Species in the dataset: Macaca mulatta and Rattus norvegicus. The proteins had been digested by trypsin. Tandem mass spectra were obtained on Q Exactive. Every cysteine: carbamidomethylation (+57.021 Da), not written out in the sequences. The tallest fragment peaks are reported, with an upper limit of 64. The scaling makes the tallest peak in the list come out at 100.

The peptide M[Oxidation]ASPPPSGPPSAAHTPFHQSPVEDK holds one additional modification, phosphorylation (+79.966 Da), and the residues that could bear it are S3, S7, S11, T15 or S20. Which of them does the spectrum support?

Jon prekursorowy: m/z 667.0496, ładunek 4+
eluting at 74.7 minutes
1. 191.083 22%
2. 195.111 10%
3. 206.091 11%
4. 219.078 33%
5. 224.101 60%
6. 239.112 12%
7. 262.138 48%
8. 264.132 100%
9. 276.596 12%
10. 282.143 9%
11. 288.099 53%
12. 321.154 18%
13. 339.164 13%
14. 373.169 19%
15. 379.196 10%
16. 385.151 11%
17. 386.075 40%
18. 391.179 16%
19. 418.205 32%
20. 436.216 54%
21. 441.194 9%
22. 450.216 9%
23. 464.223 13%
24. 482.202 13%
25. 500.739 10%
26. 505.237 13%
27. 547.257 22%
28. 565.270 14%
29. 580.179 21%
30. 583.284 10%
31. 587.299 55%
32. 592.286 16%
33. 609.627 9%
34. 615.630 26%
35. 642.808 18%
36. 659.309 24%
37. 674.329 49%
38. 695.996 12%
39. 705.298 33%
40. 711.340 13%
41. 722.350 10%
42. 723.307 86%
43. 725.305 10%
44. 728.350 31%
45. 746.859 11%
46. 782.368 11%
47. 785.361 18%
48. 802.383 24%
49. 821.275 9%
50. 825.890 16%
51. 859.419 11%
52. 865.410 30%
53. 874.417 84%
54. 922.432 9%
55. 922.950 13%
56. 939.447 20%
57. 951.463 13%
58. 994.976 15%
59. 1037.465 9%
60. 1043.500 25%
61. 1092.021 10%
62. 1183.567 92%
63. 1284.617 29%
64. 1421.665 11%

It is on S3, making the peptide M[Oxidation]AS[Phospho]PPPSGPPSAAHTPFHQSPVEDK. On the basis of b3+ at 386.075, y21+++ at 728.350 and y20++ at 1043.500, the site that fits is S3, not S7. b3+ at 386.075, y21+++ at 728.350 and y16++ at 874.417: consistent with S3, not with S11. The fragment evidence, b3+ at 386.075, y21+++ at 728.350 and y16++ at 874.417, agrees with S3 but not with T15.

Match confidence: 99%
Peak labels: y2+ +DK = 262.14, y3+ +E = 391.18, y5+ +PV = 587.30, y6+ +S = 674.33, y7+ +Q = 802.38, y8+ +H = 939.45, y10+ +PF = 1183.57, y10++ = 592.29, y11+ +T = 1284.62, y11++ = 642.81, y12+ +H = 1421.67, y12++ = 711.34, y13++ +A = 746.86, y14++ +A = 782.37, y15++ +S = 825.89, y16++ +P = 874.42, y16+++ = 583.28, y17++ +P = 922.95, y17+++ = 615.63, y18++ +G = 951.46, y19++ +S = 994.98, y20++ +P = 1043.50, y20+++ = 696.00, y21++ +P = 1092.02, y21+++ = 728.35, b2+ +M[Oxidation]A = 219.08, b3+ +S[Phospho] = 386.08, b5+ +PP = 580.18, b8+ +PSG = 821.28, y3-H2O+ = 373.17, y7-NH3+ = 785.36, y16-H2O++ = 865.41, b3-H3PO4+ = 288.10, b4-H3PO4+ = 385.15, b5-H3PO4+ = 482.20, b8-H3PO4+ = 723.31, a2+ = 191.08, int(PP) = 195.11, int(HT) = 239.11, int(PPS-H2O) = 264.13, int(PPS) = 282.14, int(PPSG) = 339.16, int(PPPS) = 379.20, int(PPPSG) = 436.22, int(PVED) = 441.19, int(PSAAH) = 464.22, int(PSAAHT) = 565.27